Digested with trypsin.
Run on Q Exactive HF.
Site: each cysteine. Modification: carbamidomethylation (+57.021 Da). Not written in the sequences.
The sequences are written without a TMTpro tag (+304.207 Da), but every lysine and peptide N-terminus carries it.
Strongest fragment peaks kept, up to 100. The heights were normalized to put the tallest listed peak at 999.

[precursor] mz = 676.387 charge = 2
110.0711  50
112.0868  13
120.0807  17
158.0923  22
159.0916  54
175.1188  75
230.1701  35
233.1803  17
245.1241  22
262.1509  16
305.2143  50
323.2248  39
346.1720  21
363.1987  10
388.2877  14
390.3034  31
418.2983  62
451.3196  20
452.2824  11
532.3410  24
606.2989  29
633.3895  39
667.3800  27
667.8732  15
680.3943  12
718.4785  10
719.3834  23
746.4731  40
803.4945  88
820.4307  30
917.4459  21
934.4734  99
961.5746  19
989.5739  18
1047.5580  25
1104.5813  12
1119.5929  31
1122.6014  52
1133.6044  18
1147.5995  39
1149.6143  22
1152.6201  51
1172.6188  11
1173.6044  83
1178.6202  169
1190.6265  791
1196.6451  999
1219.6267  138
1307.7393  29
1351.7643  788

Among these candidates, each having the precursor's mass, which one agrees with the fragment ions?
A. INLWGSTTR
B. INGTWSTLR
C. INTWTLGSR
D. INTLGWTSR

Which one? D, INTLGWTSR.

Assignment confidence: 99%
Peak assignments:
175.1188: y1
262.1509: y2
363.1987: y3
606.2989: y5
719.3834: y6
820.4307: y7
934.4734: y8
418.2983: b1
532.3410: b2
633.3895: b3
746.4731: b4
803.4945: b5
989.5739: b6
158.0923: y1-NH3
245.1241: y2-NH3
346.1720: y3-NH3
917.4459: y8-NH3
390.3034: a1
718.4785: a4
961.5746: a6
667.3800: parent-H2O²⁺
667.8732: parent-NH3²⁺
1351.7643: parent
112.0868: imm R-NH3
159.0916: imm W
305.2143: whole tag